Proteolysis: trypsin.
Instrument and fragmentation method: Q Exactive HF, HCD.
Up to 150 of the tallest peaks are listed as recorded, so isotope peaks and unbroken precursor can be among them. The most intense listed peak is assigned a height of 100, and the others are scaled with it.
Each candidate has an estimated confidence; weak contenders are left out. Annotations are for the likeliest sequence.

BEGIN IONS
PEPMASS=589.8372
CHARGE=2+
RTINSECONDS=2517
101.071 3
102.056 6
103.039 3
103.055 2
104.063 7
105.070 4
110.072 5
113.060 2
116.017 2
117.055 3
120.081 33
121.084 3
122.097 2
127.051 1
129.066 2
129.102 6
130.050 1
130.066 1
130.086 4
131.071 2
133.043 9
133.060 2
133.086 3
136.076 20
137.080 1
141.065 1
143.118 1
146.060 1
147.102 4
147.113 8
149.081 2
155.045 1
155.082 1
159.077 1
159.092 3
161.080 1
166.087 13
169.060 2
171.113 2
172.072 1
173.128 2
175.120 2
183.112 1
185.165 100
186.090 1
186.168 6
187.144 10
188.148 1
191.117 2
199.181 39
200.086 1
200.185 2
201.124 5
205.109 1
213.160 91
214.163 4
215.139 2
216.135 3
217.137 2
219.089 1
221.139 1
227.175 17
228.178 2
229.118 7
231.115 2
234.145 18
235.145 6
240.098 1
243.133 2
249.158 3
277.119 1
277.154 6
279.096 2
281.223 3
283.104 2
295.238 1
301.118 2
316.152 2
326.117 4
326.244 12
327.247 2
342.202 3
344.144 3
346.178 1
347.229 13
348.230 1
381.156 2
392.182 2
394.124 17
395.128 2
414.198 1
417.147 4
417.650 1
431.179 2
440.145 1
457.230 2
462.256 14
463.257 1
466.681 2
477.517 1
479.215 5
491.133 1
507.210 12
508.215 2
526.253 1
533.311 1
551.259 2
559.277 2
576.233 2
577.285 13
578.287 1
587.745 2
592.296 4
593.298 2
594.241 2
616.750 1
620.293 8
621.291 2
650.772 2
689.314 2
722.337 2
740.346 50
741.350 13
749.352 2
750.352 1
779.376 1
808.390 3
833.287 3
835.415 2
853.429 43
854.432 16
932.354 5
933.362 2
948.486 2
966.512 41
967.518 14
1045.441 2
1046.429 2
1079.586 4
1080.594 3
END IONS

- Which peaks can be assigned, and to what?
  147.113: y1 +K
234.145: y2 +S
347.229: y3 +L
462.256: y4 +D
577.285: y5 +D
740.346: y6 +Y
853.429: y7 +I
966.512: y8 +I
213.160: b2 +VL
326.244: b3 +I
129.102: y1-H2O
130.086: y1-NH3
216.135: y2-H2O
559.277: y5-H2O
722.337: y6-H2O
835.415: y7-H2O
185.165: a2
173.128: int(LS-CO)
183.112: int(LS-H2O)
199.181: int(LI-CO)
201.124: int(LS)
227.175: int(LI)
229.118: int(DL)
249.158: int(IY-CO)
277.154: int(IY)
279.096: int(YD)
316.152: int(DLS)
344.144: int(DDL)
392.182: int(IYD)
394.124: int(YDD)
431.179: int(DDLS)
507.210: int(IYDD)
136.076: imm Y
137.080: imm Y+i
186.168: a2+i
200.185: int(LI-CO)+i
214.163: b2+i
228.178: int(LI)+i
327.247: b3+i
348.230: y3+i
395.128: int(YDD)+i
463.257: y4+i
508.215: int(IYDD)+i
578.287: y5+i
741.350: y6+i
854.432: y7+i
967.518: y8+i

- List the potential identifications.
  VLIIYDDLSK (prob. 99%)